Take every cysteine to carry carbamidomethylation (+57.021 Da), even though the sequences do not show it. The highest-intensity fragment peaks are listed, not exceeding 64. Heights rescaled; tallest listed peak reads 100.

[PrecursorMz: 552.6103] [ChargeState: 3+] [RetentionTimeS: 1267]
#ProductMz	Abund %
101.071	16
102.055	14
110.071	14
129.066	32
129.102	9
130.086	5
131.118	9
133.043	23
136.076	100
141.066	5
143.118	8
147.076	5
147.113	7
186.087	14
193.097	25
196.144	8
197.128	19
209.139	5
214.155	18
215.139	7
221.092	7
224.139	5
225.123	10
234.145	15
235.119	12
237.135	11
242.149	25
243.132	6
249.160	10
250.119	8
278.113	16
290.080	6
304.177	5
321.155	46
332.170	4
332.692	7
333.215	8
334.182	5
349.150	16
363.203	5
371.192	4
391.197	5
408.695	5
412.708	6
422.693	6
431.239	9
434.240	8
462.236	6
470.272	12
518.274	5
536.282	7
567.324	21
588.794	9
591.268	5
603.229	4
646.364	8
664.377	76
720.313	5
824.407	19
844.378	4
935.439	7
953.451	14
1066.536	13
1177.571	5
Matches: {"AGGYIQIECPPHVSK": 0.99}
Modifications: only the fixed ones | Chemical formula: C73H114N20O22S | Theoretical neutral mass: 1654.8137 Da | Mass error: -2.8 ppm | Matched intensity: 85%
Interpreted peaks:
- 101.071: a2
- 102.055: imm. E
- 110.071: imm. H
- 129.066: b2
- 129.102: y1-H2O
- 130.086: y1-NH3
- 133.043: imm. C(cam)
- 136.076: imm. Y
- 147.113: y1
- 186.087: b3
- 193.097: int GY-CO
- 209.139: int HV-CO
- 214.155: int IQ-CO
- 215.139: int IE-CO
- 221.092: int GY
- 225.123: int IE-H2O
- 234.145: y2
- 235.119: int PH
- 237.135: int HV
- 242.149: int IQ
- 243.132: int IE
- 278.113: int GGY
- 290.080: int EC
- 321.155: a4
- 332.170: int PPH
- 332.692: y6^2
- 333.215: y3
- 349.150: b4
- 371.192: int QIE
- 391.197: int GGYI
- 412.708: y7^2
- 431.239: int PPHV
- 434.240: a5
- 462.236: b5
- 470.272: y4
- 518.274: int PPHVS
- 567.324: y5
- 588.794: y10-H2O^2
- 646.364: y6-H2O
- 664.377: y6
- 824.407: y7
- 935.439: y8-H2O
- 953.451: y8
- 1066.536: y9
- 1177.571: y10-NH3

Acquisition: The sample was taken from Methylomonas sp. Experimental condition: strain: DH-1; material: cells; medium: nitrate mineral salts medium with 20% methane. The proteins underwent trypsin digestion. Fragmentation was carried out by HCD, with Q Exactive Plus as the instrument.